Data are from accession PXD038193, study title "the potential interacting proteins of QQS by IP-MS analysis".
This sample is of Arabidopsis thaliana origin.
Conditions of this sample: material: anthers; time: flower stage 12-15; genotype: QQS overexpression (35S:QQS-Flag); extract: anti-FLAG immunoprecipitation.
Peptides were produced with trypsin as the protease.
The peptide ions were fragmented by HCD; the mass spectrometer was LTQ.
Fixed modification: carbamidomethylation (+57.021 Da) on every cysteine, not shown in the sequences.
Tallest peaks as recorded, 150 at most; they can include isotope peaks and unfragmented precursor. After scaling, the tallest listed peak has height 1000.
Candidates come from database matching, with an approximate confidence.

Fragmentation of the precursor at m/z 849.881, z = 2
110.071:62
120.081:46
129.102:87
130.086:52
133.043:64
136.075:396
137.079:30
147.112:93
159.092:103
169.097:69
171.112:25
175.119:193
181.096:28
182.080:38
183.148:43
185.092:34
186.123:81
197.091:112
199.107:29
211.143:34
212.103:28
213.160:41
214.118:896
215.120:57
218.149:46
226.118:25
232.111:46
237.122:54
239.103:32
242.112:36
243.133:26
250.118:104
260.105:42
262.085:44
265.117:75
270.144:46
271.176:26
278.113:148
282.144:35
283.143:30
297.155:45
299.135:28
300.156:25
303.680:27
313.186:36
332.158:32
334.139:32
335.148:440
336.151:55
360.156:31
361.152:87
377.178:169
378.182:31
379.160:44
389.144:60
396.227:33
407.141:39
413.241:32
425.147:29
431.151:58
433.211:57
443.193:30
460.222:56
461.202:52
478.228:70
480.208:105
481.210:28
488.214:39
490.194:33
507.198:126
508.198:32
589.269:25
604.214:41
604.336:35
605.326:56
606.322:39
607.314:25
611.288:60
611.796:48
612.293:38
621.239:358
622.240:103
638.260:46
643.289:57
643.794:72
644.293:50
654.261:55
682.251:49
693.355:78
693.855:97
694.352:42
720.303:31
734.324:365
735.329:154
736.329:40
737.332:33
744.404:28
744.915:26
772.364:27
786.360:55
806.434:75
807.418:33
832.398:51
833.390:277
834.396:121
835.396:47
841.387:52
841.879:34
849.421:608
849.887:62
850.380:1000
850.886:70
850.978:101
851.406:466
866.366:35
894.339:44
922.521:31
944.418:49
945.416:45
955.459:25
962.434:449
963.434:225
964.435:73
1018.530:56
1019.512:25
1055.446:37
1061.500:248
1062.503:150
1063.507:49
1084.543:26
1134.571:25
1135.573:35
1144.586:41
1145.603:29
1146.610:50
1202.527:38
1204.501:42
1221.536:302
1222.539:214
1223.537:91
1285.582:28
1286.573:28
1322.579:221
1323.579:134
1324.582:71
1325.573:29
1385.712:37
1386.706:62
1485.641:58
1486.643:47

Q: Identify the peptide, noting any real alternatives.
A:
#1 VNYTCVEVINGDCR - very high, 99%

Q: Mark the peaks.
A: 133.043 C(cam) immonium; 136.075 Y immonium; 137.079 Y immonium iso1; 175.119 y1; 186.123 a2; 197.091 b2-NH3; 213.160 int(VI); 214.118 b2; 215.120 b2 iso1; 232.111 int(CV-CO); 237.122 int(YT-CO); 250.118 int(NY-CO); 260.105 int(CV); 262.085 int(TC); 265.117 int(YT); 278.113 int(NY); 335.148 y2; 336.151 y2 iso1; 360.156 b3-NH3; 361.152 int(TCV); 377.178 b3; 378.182 b3 iso1; 379.160 int(NYT); 425.147 int(YTC); 460.222 b4-H2O; 461.202 b4-NH3; 478.228 b4; 488.214 int(CVEV); 490.194 int(TCVE); 507.198 y4; 508.198 y4 iso1; 604.214 y5-NH3; 621.239 y5; 622.240 y5 iso1; 638.260 b5; 720.303 b6-NH3; 734.324 y6; 735.329 y6 iso1; 736.329 y6 iso2; 737.332 y6 iso3; 833.390 y7; 834.396 y7 iso1; 835.396 y7 iso2; 866.366 b7; 944.418 y8-H2O; 945.416 y8-H2O iso1; 962.434 y8; 963.434 y8 iso1; 964.435 y8 iso2; 1061.500 y9; 1062.503 y9 iso1; 1063.507 y9 iso2; 1204.501 y10-NH3; 1221.536 y10; 1222.539 y10 iso1; 1223.537 y10 iso2; 1322.579 y11; 1323.579 y11 iso1; 1324.582 y11 iso2; 1485.641 y12; 1486.643 y12 iso1

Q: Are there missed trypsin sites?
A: No missed cleavages.

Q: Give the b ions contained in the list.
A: b2, b3, b4, b5 and b7.